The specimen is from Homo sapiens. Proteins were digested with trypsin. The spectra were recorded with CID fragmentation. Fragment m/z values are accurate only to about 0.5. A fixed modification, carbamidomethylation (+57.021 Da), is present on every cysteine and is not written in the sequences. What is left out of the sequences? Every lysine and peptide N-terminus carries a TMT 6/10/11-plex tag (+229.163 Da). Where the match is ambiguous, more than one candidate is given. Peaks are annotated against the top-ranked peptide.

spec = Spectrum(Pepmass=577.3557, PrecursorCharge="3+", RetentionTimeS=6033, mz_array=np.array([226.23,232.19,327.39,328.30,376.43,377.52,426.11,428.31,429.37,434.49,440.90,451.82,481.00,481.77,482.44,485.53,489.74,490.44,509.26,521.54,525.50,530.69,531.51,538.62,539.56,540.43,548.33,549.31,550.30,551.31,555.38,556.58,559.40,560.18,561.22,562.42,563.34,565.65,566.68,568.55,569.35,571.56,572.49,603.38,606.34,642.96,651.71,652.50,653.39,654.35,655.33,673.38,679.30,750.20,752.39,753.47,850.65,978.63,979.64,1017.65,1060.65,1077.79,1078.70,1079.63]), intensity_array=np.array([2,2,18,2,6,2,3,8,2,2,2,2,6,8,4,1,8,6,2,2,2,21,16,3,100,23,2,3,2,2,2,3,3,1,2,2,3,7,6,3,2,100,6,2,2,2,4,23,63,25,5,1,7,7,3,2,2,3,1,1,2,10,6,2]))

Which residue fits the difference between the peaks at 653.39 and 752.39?
Gap: 99.00 | Match: valine (V) | Residue mass: 99.07

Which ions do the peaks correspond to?
y(2) +GR: 232.19
y(4) +PV: 428.31
y(6) +PQ: 653.39
y(6)^2: 327.39
y(7) +V: 752.39
y(8)^2 +Q: 440.90
b(4): 652.50
b(6) +PT: 850.65
b(7) +Q: 978.63
b(8) +V: 1077.79
b(8)^2: 539.56
b(12)^2: 750.20
b(10)-H2O^2: 642.96
a(3): 525.50
b(8)-H2O^2 or y(10)-H2O^2: 530.69
parent-H2O^3: 571.56
y(4) isotope: 429.37
y(6) isotope: 654.35
b(7) isotope: 979.64

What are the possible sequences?
LLPVPTQVPQPVGR
Estimated confidence: secure